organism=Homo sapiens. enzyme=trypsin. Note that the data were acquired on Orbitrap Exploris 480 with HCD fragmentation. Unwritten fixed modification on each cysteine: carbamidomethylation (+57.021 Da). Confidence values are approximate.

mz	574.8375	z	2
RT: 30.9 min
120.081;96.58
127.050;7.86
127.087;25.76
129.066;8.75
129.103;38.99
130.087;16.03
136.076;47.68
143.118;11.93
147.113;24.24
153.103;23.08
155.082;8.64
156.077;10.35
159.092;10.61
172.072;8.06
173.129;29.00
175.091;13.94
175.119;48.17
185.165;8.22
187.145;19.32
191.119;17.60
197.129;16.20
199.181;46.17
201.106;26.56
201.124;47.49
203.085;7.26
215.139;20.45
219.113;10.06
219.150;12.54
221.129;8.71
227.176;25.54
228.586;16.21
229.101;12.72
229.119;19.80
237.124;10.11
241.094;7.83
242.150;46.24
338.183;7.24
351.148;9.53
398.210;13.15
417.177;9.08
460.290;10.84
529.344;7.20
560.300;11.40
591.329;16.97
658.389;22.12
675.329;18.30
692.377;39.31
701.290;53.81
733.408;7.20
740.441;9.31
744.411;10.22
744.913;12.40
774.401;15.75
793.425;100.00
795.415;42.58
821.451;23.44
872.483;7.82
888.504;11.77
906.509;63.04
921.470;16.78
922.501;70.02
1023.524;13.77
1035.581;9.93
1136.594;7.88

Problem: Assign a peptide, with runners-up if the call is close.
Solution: LLTYELLQR (prob. 99%)

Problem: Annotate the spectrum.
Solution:
* 175.119 = y1+
* 529.344 = y4+
* 658.389 = y5+
* 821.451 = y6+
* 922.501 = y7+
* 1035.581 = y8+
* 227.176 = b2+
* 733.408 = b6+
* 199.181 = a2+
* 136.076 = immonium Y